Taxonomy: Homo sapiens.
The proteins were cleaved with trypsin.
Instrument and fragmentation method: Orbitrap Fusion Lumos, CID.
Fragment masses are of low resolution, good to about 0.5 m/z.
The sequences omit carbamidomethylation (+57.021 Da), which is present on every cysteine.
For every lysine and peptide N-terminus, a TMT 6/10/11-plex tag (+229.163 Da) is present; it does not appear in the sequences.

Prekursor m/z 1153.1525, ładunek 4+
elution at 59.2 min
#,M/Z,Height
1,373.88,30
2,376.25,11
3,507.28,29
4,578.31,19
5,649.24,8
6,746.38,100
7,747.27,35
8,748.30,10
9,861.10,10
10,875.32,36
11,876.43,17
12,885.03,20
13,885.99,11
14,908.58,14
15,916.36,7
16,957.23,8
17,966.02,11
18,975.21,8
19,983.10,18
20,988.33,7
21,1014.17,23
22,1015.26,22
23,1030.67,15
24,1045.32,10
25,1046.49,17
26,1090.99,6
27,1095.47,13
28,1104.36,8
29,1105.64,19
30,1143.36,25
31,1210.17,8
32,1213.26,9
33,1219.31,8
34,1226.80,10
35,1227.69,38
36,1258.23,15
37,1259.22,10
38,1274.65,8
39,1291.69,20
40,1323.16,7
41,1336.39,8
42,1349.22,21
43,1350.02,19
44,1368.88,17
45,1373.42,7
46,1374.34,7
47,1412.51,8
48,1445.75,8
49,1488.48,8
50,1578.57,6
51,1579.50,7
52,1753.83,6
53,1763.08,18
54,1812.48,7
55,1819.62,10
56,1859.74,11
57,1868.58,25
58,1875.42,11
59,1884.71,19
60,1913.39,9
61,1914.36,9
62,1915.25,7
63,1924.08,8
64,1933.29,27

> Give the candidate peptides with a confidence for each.
#1 EDS[+79.9663]DEEEDDDS[+79.9663]EEDEEDDEDEDEDEDEIEPAAMK	0.99

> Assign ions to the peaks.
373.88 is y5++ | 376.25 is y1 | 507.28 is y2 | 578.31 is y3 | 649.24 is y4 | 746.38 is y5 | 747.27 is y5 iso1 | 861.10 is y13++ | 875.32 is y6 | 876.43 is y6 iso1 | 885.03 is b5 | 885.99 is b5 iso1 | 916.36 is b6-H3PO4 | 957.23 is b13++ | 983.10 is y15++ | 988.33 is y7 | 1014.17 is b6 | 1045.32 is b7-H3PO4 | 1143.36 is b7 | 1210.17 is b18-H3PO4++ | 1226.80 is y19++ | 1258.23 is b8 | 1259.22 is b8 iso1 | 1274.65 is b19-H3PO4++ | 1291.69 is y20++ | 1323.16 is b19++ | 1349.22 is y21++ | 1373.42 is b9 | 1374.34 is b9 iso1 | 1445.75 is b21++ | 1488.48 is b10 | 1913.39 is b13 | 1914.36 is b13 iso1

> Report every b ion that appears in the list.
b5, b6, b7, b8, b9, b10, b13, b19 and b21.

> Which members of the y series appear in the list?
y1, y2, y3, y4, y5, y6, y7, y13, y15, y19, y20 and y21.